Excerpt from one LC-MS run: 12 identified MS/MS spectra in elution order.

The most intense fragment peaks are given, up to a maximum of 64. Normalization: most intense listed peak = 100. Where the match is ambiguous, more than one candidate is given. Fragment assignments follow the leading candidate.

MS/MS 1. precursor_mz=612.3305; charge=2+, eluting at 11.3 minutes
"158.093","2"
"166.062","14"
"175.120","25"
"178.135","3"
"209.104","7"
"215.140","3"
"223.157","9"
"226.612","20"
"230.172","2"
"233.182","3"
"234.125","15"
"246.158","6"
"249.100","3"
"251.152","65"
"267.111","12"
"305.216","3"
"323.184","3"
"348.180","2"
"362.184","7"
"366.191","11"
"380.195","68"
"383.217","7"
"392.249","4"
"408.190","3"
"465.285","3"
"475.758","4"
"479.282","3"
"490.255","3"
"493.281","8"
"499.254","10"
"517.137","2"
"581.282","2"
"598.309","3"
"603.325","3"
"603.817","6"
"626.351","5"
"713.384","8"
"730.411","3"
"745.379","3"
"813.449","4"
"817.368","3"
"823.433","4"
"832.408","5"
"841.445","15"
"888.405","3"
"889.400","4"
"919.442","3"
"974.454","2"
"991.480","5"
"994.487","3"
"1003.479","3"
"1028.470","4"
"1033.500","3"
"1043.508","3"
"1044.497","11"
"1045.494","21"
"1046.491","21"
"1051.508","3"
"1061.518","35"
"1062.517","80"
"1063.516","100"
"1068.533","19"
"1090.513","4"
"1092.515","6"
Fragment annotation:
* 175.120 = y1 +R
* 246.158 = y2 +A
* 383.217 = y3 +H
* 598.309 = y5 +SQ
* 745.379 = y6 +F
* 832.408 = y7 +S
* 392.249 = b1 +(+304.21)-S
* 479.282 = b2 +S
* 626.351 = b3 +F
* 713.384 = b4 +S
* 841.445 = b5 +Q
* 158.093 = y1-NH3
* 366.191 = y3-NH3
* 581.282 = y5-NH3
* 823.433 = b5-H2O
* 813.449 = a5
* 603.325 = prec-H2O²⁺
* 603.817 = prec-NH3²⁺
* 305.216 = tag ion
Top hit: (+304.21)-SSFSQHAR
Match confidence: very strong
Molecular formula: C46[13C]7H83N15[15N]2O16 | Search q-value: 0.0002 | Protein's organism: Mus musculus | Order not fixed by the main ion series: none

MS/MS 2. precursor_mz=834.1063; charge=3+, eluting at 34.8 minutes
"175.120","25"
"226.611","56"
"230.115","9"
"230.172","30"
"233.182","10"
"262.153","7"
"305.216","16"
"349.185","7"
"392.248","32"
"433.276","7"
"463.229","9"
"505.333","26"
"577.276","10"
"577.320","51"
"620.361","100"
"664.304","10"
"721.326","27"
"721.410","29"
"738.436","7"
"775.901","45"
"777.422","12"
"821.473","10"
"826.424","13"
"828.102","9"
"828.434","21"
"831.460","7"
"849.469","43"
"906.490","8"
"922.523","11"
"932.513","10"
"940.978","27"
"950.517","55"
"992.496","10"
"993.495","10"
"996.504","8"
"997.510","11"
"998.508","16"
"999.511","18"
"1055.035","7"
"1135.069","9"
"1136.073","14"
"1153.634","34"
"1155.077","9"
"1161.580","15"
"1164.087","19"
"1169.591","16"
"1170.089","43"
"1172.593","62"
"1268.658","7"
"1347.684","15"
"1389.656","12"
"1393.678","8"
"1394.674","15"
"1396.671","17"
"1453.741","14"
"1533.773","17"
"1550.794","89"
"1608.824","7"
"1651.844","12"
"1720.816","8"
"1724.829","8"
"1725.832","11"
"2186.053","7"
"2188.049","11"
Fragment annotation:
* 175.120 = y1 +R
* 262.153 = y2 +S
* 349.185 = y3 +S
* 463.229 = y4 +N
* 577.276 = y5 +N
* 664.304 = y6 +S
* 721.326 = y7 +G
* 1153.634 = y8 +K(+304.21)
* 577.320 = y8²⁺
* 1268.658 = y9 +D
* 1453.741 = y12 +GGA
* 1550.794 = y13 +P
* 775.901 = y13²⁺
* 1651.844 = y14 +T
* 826.424 = y14²⁺
* 940.978 = y16²⁺ +TQ
* 1055.035 = y18²⁺ +ID
* 392.248 = b1 +(+304.21)-S
* 505.333 = b2 +I
* 620.361 = b3 +D
* 721.410 = b4 +T
* 849.469 = b5 +Q
* 950.517 = b6 +T
* 1347.684 = b11
* 1533.773 = y13-NH3
* 831.460 = b5-H2O
* 932.513 = b6-H2O
* 1155.077 = b18-NH3²⁺
* 821.473 = a5
* 922.523 = a6
* 828.102 = prec-H2O³⁺
* 828.434 = prec-NH3³⁺
* 230.115 = int(TQ)
* 305.216 = tag ion
Top hit: (+304.21)-SIDTQTPGGADK(+304.21)GSNNSSR
Match confidence: very strong
Molecular formula: C89[13C]14H172N28[15N]4O39 | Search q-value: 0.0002 | Protein's organism: Mus musculus | Order not fixed by the main ion series: G8-A10

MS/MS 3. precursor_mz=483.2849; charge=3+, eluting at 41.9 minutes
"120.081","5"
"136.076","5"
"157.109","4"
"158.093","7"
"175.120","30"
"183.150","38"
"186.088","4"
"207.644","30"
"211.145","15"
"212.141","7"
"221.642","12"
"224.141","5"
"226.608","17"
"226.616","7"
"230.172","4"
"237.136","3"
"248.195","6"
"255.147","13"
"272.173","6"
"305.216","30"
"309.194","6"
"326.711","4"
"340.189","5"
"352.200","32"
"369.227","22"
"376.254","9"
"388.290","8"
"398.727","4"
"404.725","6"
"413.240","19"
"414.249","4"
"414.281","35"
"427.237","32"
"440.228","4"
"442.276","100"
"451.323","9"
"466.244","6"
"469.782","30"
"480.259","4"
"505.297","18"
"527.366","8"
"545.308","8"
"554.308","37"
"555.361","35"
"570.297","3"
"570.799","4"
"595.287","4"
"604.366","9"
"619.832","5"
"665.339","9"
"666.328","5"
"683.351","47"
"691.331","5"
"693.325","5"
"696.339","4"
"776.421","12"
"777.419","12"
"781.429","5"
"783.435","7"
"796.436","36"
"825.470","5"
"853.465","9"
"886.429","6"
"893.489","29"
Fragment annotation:
* 175.120 = y1 +R
* 272.173 = y2 +P
* 369.227 = y3 +P
* 554.308 = y5 +GQ
* 683.351 = y6 +E
* 796.436 = y7 +L
* 893.489 = y8 +P
* 442.276 = b1 +(+304.21)-H
* 221.642 = b1²⁺
* 555.361 = b2 +L
* 326.711 = b3²⁺ +P
* 157.109 = y1-H2O
* 158.093 = y1-NH3
* 255.147 = y2-NH3
* 352.200 = y3-NH3
* 480.259 = y4-NH3
* 665.339 = y6-H2O
* 666.328 = y6-NH3
* 414.281 = a1
* 527.366 = a2
* 183.150 = int(LP-CO)
* 186.088 = int(GQ)
* 211.145 = int(LP)
* 340.189 = int(PLE)
* 305.216 = tag ion
Top hit: (+304.21)-HLPLEGQPPR
Match confidence: very strong
Molecular formula: C59[13C]7H107N17[15N]2O17 | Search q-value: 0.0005 | Protein's organism: Mus musculus | Order not fixed by the main ion series: G6-Q7

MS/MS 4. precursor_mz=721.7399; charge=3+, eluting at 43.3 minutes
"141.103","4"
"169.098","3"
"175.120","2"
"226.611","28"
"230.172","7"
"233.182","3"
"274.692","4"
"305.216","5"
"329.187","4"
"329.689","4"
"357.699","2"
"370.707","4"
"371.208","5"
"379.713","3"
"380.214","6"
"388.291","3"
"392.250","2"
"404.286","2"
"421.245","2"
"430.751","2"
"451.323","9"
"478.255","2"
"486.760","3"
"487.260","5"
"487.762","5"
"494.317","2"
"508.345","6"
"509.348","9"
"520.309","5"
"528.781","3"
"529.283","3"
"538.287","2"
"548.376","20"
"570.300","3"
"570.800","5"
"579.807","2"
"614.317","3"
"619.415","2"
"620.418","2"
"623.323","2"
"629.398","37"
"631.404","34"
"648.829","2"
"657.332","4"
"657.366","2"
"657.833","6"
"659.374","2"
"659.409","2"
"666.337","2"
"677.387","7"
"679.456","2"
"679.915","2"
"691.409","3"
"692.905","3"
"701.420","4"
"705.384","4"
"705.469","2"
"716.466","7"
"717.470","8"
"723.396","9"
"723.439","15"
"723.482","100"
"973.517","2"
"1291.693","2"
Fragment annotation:
* 451.323 = y1 +K(+304.21)
* 548.376 = y2 +P
* 274.692 = y2²⁺
* 619.415 = y3 +A
* 716.466 = y4 +P
* 392.250 = b1 +(+304.21)-S
* 520.309 = b2 +Q
* 657.366 = b3 +H
* 329.187 = b3²⁺
* 379.713 = b4²⁺ +T
* 486.760 = b6²⁺ +VD
* 370.707 = b4-H2O²⁺
* 305.216 = tag ion
Top hit: (+304.21)-SQHTVDTTSSVPAPK(+304.21)
Match confidence: strong
Molecular formula: C81[13C]14H157N21[15N]4O31 | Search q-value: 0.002 | Protein's organism: Mus musculus | Order not fixed by the main ion series: V5-D6, T7-V11

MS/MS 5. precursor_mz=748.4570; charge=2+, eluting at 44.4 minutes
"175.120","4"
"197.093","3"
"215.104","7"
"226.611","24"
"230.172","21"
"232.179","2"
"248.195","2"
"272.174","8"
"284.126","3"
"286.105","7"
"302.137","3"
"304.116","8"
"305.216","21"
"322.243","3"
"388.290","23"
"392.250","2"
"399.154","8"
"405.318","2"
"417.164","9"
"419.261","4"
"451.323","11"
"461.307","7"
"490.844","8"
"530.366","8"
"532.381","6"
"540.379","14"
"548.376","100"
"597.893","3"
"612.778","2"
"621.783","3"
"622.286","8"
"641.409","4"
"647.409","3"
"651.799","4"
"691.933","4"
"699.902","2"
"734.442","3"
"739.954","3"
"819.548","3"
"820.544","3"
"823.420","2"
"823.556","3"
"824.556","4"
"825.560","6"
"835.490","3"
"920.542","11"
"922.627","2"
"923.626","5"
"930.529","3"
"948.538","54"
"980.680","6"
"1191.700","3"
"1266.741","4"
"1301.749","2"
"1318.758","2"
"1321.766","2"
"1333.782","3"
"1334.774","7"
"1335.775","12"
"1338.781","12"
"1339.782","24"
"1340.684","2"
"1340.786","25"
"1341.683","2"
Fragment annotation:
* 451.323 = y1 +K(+304.21)
* 548.376 = y2 +P
* 980.680 = y3 +K(+304.21)
* 540.379 = y4²⁺ +V
* 597.893 = y5²⁺ +D
* 641.409 = y6²⁺ +S
* 691.933 = y7²⁺ +T
* 215.104 = b2 +(+42.01)-AT
* 302.137 = b3 +S
* 417.164 = b4 +D
* 948.538 = b6 +VK(+304.21)
* 530.366 = y2-H2O
* 197.093 = b2-H2O
* 284.126 = b3-H2O
* 399.154 = b4-H2O
* 930.529 = b6-H2O
* 920.542 = a6
* 286.105 = int(TSD-H2O)
* 304.116 = int(TSD)
* 532.381 = int(VK(+304.21))
* 647.409 = int(DVK(+304.21))
* 734.442 = int(SDVK(+304.21))
* 305.216 = tag ion
Top hit: (+42.01)-ATSDVK(+304.21)PK(+304.21)
Match confidence: very strong
Molecular formula: C54[13C]14H116N12[15N]4O20 | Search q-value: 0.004 | Protein's organism: Mus musculus | Order not fixed by the main ion series: none

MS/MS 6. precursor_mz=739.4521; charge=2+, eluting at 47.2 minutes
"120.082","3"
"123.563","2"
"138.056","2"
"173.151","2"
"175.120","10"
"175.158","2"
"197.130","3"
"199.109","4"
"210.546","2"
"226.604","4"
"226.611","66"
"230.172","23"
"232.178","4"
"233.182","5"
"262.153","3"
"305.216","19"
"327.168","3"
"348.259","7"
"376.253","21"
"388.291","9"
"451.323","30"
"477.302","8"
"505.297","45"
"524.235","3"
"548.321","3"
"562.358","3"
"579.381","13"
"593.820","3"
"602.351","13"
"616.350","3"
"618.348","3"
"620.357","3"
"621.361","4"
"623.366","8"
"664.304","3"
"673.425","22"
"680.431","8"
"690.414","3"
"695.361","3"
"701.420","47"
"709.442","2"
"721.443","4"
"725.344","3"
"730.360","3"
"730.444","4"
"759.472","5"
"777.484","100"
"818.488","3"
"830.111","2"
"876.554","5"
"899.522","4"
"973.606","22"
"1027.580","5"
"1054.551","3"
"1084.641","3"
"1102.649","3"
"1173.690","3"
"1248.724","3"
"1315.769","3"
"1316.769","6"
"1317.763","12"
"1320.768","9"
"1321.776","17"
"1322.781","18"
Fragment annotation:
* 451.323 = y1 +K(+304.21)
* 579.381 = y2 +Q
* 680.431 = y3 +T
* 777.484 = y4 +P
* 876.554 = y5 +V
* 973.606 = y6 +P
* 1102.649 = y7 +E
* 376.253 = b1 +(+304.21)-A
* 505.297 = b2 +E
* 602.351 = b3 +P
* 701.420 = b4 +V
* 899.522 = b6 +PT
* 1027.580 = b7 +Q
* 562.358 = y2-NH3
* 759.472 = y4-H2O
* 1084.641 = y7-H2O
* 348.259 = a1
* 477.302 = a2
* 673.425 = a4
* 730.444 = prec-H2O²⁺
* 197.130 = int(PV)
* 199.109 = int(PT)
* 327.168 = int(PTQ)
* 305.216 = tag ion
Top hit: (+304.21)-AEPVPTQK(+304.21)
Match confidence: very strong
Molecular formula: C54[13C]14H114N12[15N]4O19 | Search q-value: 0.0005 | Protein's organism: Mus musculus | Order not fixed by the main ion series: none

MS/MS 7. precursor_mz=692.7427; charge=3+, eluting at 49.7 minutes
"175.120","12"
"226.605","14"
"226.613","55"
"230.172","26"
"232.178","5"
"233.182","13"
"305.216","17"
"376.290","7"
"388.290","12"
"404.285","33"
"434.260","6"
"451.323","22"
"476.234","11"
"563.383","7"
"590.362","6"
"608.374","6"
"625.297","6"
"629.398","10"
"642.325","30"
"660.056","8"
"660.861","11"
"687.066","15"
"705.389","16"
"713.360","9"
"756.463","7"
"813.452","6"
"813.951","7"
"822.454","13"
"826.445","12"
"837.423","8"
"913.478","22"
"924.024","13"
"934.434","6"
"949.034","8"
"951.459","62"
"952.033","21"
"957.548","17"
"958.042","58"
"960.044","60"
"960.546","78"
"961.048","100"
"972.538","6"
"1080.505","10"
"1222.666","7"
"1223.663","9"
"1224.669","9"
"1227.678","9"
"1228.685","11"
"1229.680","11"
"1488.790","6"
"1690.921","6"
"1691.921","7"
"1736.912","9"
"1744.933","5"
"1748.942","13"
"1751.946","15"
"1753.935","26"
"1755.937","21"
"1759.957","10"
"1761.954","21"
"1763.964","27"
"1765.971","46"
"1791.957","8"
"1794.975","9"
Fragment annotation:
* 451.323 = y1 +K(+304.21)
* 563.383 = y4²⁺ +ELK(+304.21)
* 434.260 = b1 +(+304.21)-E
* 590.362 = b2 +R
* 705.389 = b3 +D
* 951.459 = b5 +MD
* 476.234 = b5²⁺
* 1080.505 = b6 +E
* 813.452 = b8²⁺ +LK(+304.21)
* 934.434 = b5-NH3
* 687.066 = prec-NH3³⁺
* 305.216 = tag ion
* 813.951 = b8²⁺ M+1
Top hit: (+304.21)-ERDMDELK(+304.21)K(+304.21)
Match confidence: strong
Molecular formula: C71[13C]21H157N17[15N]6O27S | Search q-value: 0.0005 | Protein's organism: Mus musculus | Order not fixed by the main ion series: M4-D5, L7-K8

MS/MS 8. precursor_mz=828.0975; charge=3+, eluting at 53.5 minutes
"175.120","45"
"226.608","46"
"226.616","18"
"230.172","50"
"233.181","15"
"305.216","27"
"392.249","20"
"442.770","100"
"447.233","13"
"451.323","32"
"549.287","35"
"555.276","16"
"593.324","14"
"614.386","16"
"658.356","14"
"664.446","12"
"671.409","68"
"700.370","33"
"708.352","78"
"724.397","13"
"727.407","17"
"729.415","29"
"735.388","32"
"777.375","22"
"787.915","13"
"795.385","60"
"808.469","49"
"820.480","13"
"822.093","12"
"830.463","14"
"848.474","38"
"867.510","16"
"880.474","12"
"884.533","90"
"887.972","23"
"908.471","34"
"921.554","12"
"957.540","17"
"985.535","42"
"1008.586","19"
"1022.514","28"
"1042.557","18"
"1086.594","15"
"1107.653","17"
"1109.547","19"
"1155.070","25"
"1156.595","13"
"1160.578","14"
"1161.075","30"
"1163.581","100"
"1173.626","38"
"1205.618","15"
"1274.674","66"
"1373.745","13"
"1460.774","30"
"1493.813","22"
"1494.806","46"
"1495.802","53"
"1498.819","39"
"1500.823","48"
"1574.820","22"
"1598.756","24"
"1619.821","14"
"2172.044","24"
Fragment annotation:
* 175.120 = y1 +R
* 664.446 = y3 +GK(+304.21)
* 884.533 = y5 +GY
* 442.770 = y5²⁺
* 1086.594 = y7 +SD
* 1173.626 = y8 +S
* 1274.674 = y9 +T
* 1373.745 = y10 +V
* 1460.774 = y11 +S
* 1574.820 = y12 +N
* 787.915 = y12²⁺
* 887.972 = y14²⁺ +SL
* 392.249 = b1 +(+304.21)-S
* 593.324 = b3 +SN
* 708.352 = b4 +D
* 795.385 = b5 +S
* 908.471 = b6 +L
* 1022.514 = b7 +N
* 1109.547 = b8 +S
* 1598.756 = b13
* 867.510 = y5-NH3
* 1156.595 = y8-NH3
* 777.375 = b5-H2O
* 880.474 = a6
* 822.093 = prec-H2O³⁺
* 305.216 = tag ion
Top hit: (+304.21)-SSNDSLNSVTSSDGYGK(+304.21)R
Match confidence: very strong
Molecular formula: C90[13C]14H170N26[15N]4O39 | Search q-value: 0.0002 | Protein's organism: Mus musculus | Order not fixed by the main ion series: S2-N3, S12-D13, G14-Y15, G16-K17

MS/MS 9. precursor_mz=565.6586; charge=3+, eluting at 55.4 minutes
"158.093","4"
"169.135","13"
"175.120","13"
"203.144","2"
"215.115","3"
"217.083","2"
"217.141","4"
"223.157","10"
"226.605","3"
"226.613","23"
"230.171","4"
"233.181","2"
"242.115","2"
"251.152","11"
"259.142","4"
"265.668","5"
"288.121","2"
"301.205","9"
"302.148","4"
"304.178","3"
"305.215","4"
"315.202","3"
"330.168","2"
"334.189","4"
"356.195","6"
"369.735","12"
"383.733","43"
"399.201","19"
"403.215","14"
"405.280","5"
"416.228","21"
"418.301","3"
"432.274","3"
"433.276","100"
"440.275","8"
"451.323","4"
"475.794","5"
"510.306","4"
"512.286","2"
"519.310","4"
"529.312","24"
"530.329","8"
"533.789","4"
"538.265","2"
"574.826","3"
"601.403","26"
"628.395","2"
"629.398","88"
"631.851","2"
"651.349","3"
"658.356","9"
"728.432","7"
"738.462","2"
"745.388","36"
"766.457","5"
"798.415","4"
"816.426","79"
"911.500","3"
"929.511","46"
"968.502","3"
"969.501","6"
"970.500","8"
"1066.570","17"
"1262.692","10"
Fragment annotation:
* 175.120 = y1 +R
* 416.228 = y4 +PSG
* 529.312 = y5 +L
* 658.356 = y6 +E
* 745.388 = y7 +S
* 816.426 = y8 +A
* 929.511 = y9 +L
* 1066.570 = y10 +H
* 533.789 = y10²⁺
* 356.195 = y10³⁺
* 1262.692 = y12 +PV
* 631.851 = y12²⁺
* 433.276 = b1 +(+304.21)-Q
* 530.329 = b2 +P
* 629.398 = b3 +V
* 766.457 = b4 +H
* 383.733 = b4²⁺
* 440.275 = b5²⁺ +L
* 475.794 = b6²⁺ +A
* 519.310 = b7²⁺ +S
* 158.093 = y1-NH3
* 215.115 = y2-NH3
* 302.148 = y3-NH3
* 399.201 = y4-NH3
* 512.286 = y5-NH3
* 798.415 = y8-H2O
* 911.500 = y9-H2O
* 510.306 = b7-H2O²⁺
* 574.826 = b8-H2O²⁺
* 405.280 = a1
* 601.403 = a3
* 738.462 = a4
* 217.083 = int(SE)
* 223.157 = int(HL-CO)
* 242.115 = int(PSG)
* 251.152 = int(HL)
* 288.121 = int(ASE)
* 330.168 = int(SEL)
* 334.189 = int(PVH)
* 305.215 = tag ion
Top hit: (+304.21)-QPVHLASELPSGR
Match confidence: very strong
Molecular formula: C68[13C]7H124N20[15N]2O22 | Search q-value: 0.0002 | Protein's organism: Mus musculus | Order not fixed by the main ion series: P10-G12

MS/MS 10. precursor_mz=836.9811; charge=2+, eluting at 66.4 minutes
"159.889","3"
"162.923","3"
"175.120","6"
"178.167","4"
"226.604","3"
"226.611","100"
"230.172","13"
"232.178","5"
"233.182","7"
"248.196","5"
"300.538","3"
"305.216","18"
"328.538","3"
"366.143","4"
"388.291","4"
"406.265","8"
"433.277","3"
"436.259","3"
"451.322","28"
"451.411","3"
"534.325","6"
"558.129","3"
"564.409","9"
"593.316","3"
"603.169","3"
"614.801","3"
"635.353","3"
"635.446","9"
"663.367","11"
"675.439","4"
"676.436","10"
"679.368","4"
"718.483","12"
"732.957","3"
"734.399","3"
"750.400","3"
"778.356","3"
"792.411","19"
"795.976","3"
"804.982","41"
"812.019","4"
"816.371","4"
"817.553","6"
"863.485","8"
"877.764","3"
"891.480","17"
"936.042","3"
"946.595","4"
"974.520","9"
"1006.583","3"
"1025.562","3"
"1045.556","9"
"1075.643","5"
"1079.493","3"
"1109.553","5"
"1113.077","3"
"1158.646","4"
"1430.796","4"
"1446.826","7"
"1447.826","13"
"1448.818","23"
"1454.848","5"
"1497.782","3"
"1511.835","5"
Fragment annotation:
* 451.322 = y1 +K(+304.21)
* 564.409 = y2 +L
* 635.446 = y3 +A
* 406.265 = b1 +(+304.21)-T
* 534.325 = b2 +Q
* 663.367 = b3 +E
* 792.411 = b4 +E
* 891.480 = b5 +V
* 1109.553 = b7 +M(+15.99)A
* 718.483 = y4-CH4SO
* 817.553 = y5-CH4SO
* 946.595 = y6-CH4SO
* 1075.643 = y7-CH4SO
* 974.520 = b6-CH4SO
* 1045.556 = b7-CH4SO
* 1158.646 = b8-CH4SO
* 863.485 = a5
* 804.982 = prec-CH4SO²⁺
* 305.216 = tag ion
Top hit: (+304.21)-TQEEVM(+15.99)ALK(+304.21)
Match confidence: very strong
Molecular formula: C60[13C]14H127N13[15N]4O23S | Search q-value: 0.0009 | Protein's organism: Mus musculus | Order not fixed by the main ion series: none

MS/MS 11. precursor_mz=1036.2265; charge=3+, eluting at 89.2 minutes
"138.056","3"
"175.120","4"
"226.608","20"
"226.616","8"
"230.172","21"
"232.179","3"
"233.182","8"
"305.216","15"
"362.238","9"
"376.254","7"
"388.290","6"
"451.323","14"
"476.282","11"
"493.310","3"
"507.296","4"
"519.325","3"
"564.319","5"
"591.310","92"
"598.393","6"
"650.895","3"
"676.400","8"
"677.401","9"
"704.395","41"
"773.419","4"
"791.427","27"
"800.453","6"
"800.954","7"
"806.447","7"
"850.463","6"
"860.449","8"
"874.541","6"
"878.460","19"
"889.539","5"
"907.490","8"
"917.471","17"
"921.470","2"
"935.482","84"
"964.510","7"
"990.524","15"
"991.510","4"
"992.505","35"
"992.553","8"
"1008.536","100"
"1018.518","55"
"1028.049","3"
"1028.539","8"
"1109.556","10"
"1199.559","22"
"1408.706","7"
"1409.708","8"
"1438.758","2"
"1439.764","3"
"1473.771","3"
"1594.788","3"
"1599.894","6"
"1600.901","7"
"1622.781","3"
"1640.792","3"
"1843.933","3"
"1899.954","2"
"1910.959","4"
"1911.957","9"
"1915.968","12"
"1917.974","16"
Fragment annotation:
* 451.323 = y1 +K(+304.21)
* 650.895 = y6²⁺
* 1599.894 = y9 +PSD
* 800.453 = y9²⁺
* 376.254 = b1 +(+304.21)-A
* 507.296 = b2 +M
* 564.319 = b3 +G
* 677.401 = b4 +I
* 806.447 = b5 +E
* 907.490 = b6 +T
* 1109.556 = b8 +SD
* 1408.706 = b11 +IAD
* 305.216 = tag ion
* 800.954 = y9²⁺ M+1
* 1409.708 = b11 M+1
* 1600.901 = y9 M+1
Top hit: (+304.21)-AMGIETSDIADVPSDTSK(+304.21)NDK(+304.21)
Match confidence: strong
Molecular formula: C113[13C]21H223N27[15N]6O47S | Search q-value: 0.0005 | Protein's organism: Mus musculus | Order not fixed by the main ion series: S7-D8, I9-D11, P13-D15, T16-D20

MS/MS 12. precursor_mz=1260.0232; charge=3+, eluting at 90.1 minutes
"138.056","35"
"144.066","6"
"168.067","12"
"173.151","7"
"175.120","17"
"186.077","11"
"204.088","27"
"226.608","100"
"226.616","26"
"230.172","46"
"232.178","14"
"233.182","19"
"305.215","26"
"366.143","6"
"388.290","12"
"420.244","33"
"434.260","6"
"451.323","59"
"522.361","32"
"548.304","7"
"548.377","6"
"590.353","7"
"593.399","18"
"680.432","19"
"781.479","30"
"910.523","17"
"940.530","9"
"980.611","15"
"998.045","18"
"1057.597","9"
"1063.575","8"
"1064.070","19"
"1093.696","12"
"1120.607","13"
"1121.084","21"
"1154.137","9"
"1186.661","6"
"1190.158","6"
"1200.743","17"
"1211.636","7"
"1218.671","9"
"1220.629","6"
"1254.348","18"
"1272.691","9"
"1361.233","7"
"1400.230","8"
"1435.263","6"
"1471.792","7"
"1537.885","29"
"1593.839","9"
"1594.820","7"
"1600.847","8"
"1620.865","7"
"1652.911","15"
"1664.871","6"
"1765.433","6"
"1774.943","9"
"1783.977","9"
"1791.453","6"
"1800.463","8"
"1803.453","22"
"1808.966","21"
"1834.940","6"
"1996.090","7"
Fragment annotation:
* 451.323 = y1 +K(+304.21)
* 522.361 = y2 +A
* 593.399 = y3 +A
* 680.432 = y4 +S
* 781.479 = y5 +T
* 910.523 = y6 +E
* 1057.597 = y7 +F
* 1272.691 = y9 +SQ
* 1471.792 = y12 +AGA
* 1783.977 = y15 +ALQ
* 1063.575 = y18²⁺ +RAD
* 1121.084 = y19²⁺ +D
* 420.244 = b1 +(+304.21)-D
* 548.304 = b2 +Q
* 980.611 = b3 +K(+304.21)
* 1093.696 = b4 +L
* 1537.885 = b8
* 1652.911 = b9 +D
* 940.530 = b11²⁺ +RA
* 998.045 = b12²⁺ +D
* 1154.137 = b15²⁺ +ALQ
* 1361.233 = b20²⁺
* 1254.348 = prec-NH3³⁺
* 305.215 = tag ion
* 1064.070 = y18²⁺ M+1
Top hit: (+304.21)-DQK(+304.21)LSELDDRADALQAGASQFETSAAK(+304.21)
Match confidence: strong
Molecular formula: C143[13C]21H268N38[15N]6O56 | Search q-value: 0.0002 | Order not fixed by the main ion series: S5-D8, R10-A11, A13-Q15, A16-A18, S19-Q20

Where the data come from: Source organism: Mus musculus. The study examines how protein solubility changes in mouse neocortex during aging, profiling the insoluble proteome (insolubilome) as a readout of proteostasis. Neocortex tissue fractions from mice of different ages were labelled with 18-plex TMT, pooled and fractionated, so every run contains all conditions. Sample details: run type: fraction series; material: neocortex; fraction: basic pH fraction 64. Proteins were proteolysed with trypsin. Fragmentation: HCD; instrument: Orbitrap Exploris 480.